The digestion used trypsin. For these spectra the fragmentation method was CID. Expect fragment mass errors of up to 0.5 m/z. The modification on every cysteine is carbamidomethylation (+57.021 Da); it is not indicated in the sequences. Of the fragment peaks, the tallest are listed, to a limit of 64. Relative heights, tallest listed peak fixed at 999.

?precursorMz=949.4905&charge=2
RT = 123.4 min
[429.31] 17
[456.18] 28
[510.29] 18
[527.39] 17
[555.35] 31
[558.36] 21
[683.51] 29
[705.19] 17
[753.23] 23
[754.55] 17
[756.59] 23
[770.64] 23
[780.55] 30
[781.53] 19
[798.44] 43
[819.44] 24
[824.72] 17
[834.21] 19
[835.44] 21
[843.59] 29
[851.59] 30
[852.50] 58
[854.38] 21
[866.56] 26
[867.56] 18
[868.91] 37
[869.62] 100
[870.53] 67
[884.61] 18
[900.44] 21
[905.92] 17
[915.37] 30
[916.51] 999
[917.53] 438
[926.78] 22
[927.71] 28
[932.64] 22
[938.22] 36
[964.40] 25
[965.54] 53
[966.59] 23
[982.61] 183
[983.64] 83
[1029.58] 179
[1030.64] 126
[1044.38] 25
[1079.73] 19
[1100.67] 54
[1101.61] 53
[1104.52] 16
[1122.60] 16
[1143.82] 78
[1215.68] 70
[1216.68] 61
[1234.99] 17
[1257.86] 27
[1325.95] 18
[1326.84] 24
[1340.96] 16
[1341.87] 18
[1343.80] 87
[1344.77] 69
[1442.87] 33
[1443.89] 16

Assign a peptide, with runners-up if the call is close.
VINEVQDALPNFELMR(+10) [secure]

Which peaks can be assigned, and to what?
429.31 y3+
456.18 b4+
555.35 b5+
558.36 y4+
683.51 b6+
780.55 b7-H2O+
798.44 b7+
819.44 y6+
843.59 y14++
851.59 b8-H2O+
852.50 b8-NH3+
869.62 b8+
870.53 b8+ M+1
916.51 y7+
917.53 y7+ M+1
965.54 b9-NH3+
966.59 b9-NH3+ M+1
982.61 b9+
983.64 b9+ M+1
1029.58 y8+
1030.64 y8+ M+1
1100.67 y9+
1215.68 y10+
1216.68 y10+ M+1
1343.80 y11+
1344.77 y11+ M+1
1442.87 y12+
1443.89 y12+ M+1

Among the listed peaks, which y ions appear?
y3, y4, y6, y7, y8, y9, y10, y11, y12 and y14.

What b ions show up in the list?
b4, b5, b6, b7, b8 and b9.

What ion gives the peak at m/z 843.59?
That's y14++ at m/z 843.59, in other words the last 14 residues (NEVQDALPNFELMR), charge 2+.

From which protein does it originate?
Protein-arginine kinase (mcsB, P65205), residues 51 to 66.